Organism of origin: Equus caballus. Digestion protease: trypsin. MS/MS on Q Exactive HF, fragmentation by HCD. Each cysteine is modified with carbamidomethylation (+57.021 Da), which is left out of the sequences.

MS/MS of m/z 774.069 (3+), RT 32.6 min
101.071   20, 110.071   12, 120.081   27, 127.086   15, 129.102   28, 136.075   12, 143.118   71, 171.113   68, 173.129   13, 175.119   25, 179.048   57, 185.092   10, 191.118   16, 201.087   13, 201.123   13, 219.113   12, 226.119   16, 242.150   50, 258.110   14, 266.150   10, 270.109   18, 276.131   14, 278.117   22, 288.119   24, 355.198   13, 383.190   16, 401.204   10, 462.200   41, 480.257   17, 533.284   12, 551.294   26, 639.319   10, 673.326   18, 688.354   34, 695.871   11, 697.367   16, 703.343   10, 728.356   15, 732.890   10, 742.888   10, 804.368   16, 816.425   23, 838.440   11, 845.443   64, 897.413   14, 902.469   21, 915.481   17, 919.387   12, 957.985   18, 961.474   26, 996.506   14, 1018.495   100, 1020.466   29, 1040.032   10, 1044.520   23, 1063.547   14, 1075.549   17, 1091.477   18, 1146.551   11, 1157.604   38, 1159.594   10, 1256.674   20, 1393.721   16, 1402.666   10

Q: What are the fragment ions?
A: imm Q = 101.071; imm H = 110.071; imm F = 120.081; imm Y = 136.075; a2 = 143.118; b2 = 171.113; y1 = 175.119; internal AF-CO = 191.118; internal AF = 219.113; internal PQ = 226.119; b3 = 242.150; y4 = 480.257; internal PQAHV = 533.284; y5 = 551.294; y6 = 688.354; y12++ = 697.367; y13++ = 732.890; y15++ = 845.443; y16++ = 902.469; y8 = 915.481; y17-NH3++ = 957.985; y18++ = 1040.032; y9 = 1044.520; y19++ = 1075.549; y10 = 1157.604; y11 = 1256.674; y12 = 1393.721

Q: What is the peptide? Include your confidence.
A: AVAFQNPQAHVIENLHAAAYR - 99%

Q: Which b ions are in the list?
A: b2 and b3.

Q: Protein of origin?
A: Ubiquinol-cytochrome c reductase core protein 2 (UQCRC2, A0A3Q2HD59), residues 163 to 183 (shared; other genes: 1).

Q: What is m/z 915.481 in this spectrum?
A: For m/z 915.481, the assignment is y8: the last 8 residues (NLHAAAYR), charge 1+.

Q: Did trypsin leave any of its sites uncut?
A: No, none.